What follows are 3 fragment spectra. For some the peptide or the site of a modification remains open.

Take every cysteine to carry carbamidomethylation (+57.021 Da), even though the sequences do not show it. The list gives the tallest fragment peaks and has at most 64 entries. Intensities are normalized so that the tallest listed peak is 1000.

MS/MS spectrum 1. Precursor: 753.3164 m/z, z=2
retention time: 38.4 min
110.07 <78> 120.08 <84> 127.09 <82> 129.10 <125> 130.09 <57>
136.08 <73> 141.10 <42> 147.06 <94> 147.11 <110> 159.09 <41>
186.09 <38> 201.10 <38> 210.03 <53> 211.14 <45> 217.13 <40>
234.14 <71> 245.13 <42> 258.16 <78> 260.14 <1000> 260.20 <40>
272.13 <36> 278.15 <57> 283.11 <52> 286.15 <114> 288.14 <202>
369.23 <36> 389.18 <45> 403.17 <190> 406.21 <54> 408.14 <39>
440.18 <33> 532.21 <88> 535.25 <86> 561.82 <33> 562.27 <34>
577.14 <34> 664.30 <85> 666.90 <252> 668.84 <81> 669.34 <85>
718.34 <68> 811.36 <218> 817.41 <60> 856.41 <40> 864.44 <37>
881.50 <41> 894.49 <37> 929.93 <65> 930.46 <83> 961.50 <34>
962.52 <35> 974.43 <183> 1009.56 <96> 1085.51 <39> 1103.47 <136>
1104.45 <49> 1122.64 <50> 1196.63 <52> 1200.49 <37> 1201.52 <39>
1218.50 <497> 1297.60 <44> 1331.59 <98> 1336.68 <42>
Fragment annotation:
- 147.11: y1 +K
- 278.15: y2 +M
- 406.21: y3 +Q
- 535.25: y4 +E
- 664.30: y5 +E
- 811.36: y6 +F
- 974.43: y7 +Y
- 1103.47: y8 +E
- 1218.50: y9 +D
- 1331.59: y10 +L
- 288.14: b2 +(+43.01)-ML
- 403.17: b3 +D
- 532.21: b4 +E
- 129.10: y1-H2O
- 130.09: y1-NH3
- 389.18: y3-NH3
- 1200.49: y9-H2O
- 147.06: a1
- 260.14: a2
- 408.14: internal DEY
- 440.18: internal EYF
- 120.08: F immonium
- 136.08: Y immonium
First choice: (+43.01)-MLDEYFEEQMK (70%)

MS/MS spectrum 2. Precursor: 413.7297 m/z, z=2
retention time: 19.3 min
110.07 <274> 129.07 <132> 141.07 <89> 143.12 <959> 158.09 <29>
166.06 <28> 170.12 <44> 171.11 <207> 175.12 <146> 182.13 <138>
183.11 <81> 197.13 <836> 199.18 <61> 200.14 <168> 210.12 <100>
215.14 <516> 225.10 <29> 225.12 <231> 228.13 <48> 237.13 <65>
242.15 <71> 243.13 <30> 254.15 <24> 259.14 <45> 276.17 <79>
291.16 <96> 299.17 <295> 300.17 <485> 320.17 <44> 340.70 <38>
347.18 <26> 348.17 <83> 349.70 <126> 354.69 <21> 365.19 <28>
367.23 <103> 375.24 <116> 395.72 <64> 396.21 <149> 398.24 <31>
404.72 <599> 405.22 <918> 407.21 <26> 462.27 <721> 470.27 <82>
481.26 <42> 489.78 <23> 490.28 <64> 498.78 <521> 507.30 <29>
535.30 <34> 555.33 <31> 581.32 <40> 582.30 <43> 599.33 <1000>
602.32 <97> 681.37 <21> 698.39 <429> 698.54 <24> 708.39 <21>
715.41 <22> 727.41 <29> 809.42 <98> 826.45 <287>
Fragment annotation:
- 175.12: y1 +R
- 276.17: y2 +T
- 375.24: y3 +V
- 462.27: y4 +S
- 599.33: y5 +H
- 300.17: y5++
- 698.39: y6 +V
- 349.70: y6++
- 228.13: b2 +QV
- 365.19: b3 +H
- 158.09: y1-NH3
- 259.14: y2-NH3
- 581.32: y5-H2O
- 582.30: y5-NH3
- 291.16: y5-H2O++
- 681.37: y6-NH3
- 340.70: y6-H2O++
- 210.12: b2-H2O
- 347.18: b3-H2O
- 348.17: b3-NH3
- 200.14: a2
- 404.72: prec-H2O++
- 405.22: prec-NH3++
- 826.45: prec
- 225.10: internal HS
- 237.13: internal VH
- 110.07: H immonium
First choice: QVHSVTR (99%)
Modifications: none
Error: -1.0 ppm

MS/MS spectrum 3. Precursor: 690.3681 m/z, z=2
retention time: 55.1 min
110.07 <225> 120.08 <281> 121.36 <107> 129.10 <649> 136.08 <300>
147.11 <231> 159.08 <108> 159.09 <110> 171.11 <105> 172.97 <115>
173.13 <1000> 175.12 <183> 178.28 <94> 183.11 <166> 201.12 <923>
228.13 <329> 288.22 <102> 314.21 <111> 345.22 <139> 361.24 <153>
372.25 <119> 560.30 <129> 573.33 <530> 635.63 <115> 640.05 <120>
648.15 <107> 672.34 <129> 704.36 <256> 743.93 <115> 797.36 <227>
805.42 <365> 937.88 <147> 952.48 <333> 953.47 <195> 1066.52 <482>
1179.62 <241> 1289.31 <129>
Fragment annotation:
- 147.11: y1 +K
- 361.24: y3 +TI
- 573.33: y5 +PN(+0.98)
- 704.36: y6 +M
- 805.42: y7 +T
- 952.48: y8 +F
- 1066.52: y9 +N
- 1179.62: y10 +I
- 201.12: b2 +TV
- 314.21: b3 +I
- 129.10: y1-H2O
- 183.11: b2-H2O
- 173.13: a2
- 228.13: internal IN
- 120.08: F immonium
First choice: TVINFTMPN(+0.98)TIK (98%)
Modifications: deamidation on N9
Error: +3.6 ppm

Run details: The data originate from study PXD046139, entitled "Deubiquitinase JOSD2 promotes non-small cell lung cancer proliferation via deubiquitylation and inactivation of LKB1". Sample origin: Homo sapiens. The study asks how the deubiquitinase JOSD2 promotes non-small cell lung cancer growth, and it identifies LKB1 as a substrate whose kinase activity JOSD2 suppresses. Conditions of this sample: material: cell lysate affinity pull-down. Proteins were proteolysed with trypsin. Peptides were fragmented with HCD and the spectra were recorded on Q Exactive Plus.